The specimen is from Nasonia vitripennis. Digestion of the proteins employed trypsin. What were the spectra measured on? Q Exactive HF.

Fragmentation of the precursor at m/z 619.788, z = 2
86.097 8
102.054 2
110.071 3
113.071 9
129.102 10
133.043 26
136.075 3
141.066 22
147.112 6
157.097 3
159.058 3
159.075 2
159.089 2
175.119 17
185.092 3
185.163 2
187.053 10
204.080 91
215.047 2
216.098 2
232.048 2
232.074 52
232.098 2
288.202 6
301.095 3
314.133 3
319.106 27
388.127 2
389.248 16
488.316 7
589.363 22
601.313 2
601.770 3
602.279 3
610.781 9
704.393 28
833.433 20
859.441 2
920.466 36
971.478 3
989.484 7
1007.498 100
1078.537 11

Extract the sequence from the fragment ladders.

At charge 2+, a precursor m/z of 619.788 gives a neutral mass of 1237.561 Da.

The y ions, taken from the C-terminus, build up from water plus a proton (19.018):
y1 175.119: +156.101 = R
y2 288.202: +113.083 = L/I
y3 389.248: +101.046 = T
y4 488.316: +99.068 = V
y5 589.363: +101.047 = T
y6 704.393: +115.030 = D
y7 833.433: +129.040 = E
y8 920.466: +87.033 = S
y9 1007.498: +87.032 = S
y10 1078.537: +71.039 = A
End of the y ladder to MH+: 160.03 = C(+57.02)

b-ion series, N-terminus onward, starting at 1.007 (a proton):
b2 232.074: +231.067 = possibly A + C(+57.02) (order not shown)
b3 319.106: +87.032 = S

C[Carbamidomethyl]ASSEDTVTLR is the matched peptide, and its calculated mass is 1237.561 Da. The steps do not tell L from I, so the letters chosen there are not shown by the ladders.

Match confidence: high
Peak identities: 86.097 -> immonium L/I, 102.054 -> immonium E, 133.043 -> a1, 141.066 -> internal AS-H2O, 159.075 -> internal AS, 175.119 -> y1, 204.080 -> a2, 232.074 -> b2, 288.202 -> y2, 301.095 -> b3-H2O, 319.106 -> b3, 388.127 -> b4-H2O, 389.248 -> y3, 488.316 -> y4, 589.363 -> y5, 610.781 -> prec-H2O++, 704.393 -> y6, 833.433 -> y7, 920.466 -> y8, 989.484 -> y9-H2O, 1007.498 -> y9, 1078.537 -> y10